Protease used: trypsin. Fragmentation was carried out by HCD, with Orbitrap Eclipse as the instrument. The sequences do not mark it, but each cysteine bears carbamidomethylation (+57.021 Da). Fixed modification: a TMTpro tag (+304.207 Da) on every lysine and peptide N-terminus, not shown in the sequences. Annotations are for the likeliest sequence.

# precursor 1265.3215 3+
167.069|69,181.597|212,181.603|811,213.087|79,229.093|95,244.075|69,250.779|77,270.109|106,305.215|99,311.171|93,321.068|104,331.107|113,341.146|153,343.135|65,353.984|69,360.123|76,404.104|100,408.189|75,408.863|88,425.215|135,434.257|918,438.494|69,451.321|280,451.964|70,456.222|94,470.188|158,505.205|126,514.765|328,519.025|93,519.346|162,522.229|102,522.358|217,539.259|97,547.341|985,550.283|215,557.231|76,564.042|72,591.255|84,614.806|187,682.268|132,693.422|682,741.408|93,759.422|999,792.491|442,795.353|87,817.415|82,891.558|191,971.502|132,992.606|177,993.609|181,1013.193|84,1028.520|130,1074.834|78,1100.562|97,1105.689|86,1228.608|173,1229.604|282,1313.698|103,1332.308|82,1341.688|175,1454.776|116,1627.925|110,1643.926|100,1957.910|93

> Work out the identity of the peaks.
internal-PD = 213.09, internal-NN = 229.09, internal-PDG = 270.11, intact tag = 305.22, internal-PVN = 311.17, internal-CC = 321.07, internal-PDGA = 341.15, internal-NNN = 343.14, internal-PVNN = 425.22, b1 = 434.26, y1 = 451.32, internal-NNNL = 456.22, internal-PDGAE = 470.19, a2 = 519.35, y2 = 522.36, internal-PVNNN = 539.26, b2 = 547.34, y4 = 693.42, b4-H2O = 741.41, b4 = 759.42, y5 = 792.49, y6 = 891.56, b6 = 971.50, y7 = 992.61, y7 M+1 = 993.61, b7 = 1028.52, y8 = 1105.69, b9 = 1228.61, a10 = 1313.70, b10 = 1341.69, b11 = 1454.78

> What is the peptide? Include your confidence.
{"EIPDPDGAELLCCTFQPVNNNLTVVGNAK": "99%"}

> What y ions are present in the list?
y1, y2, y4, y5, y6, y7 and y8.

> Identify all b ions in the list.
b1, b2, b4, b6, b7, b9, b10 and b11.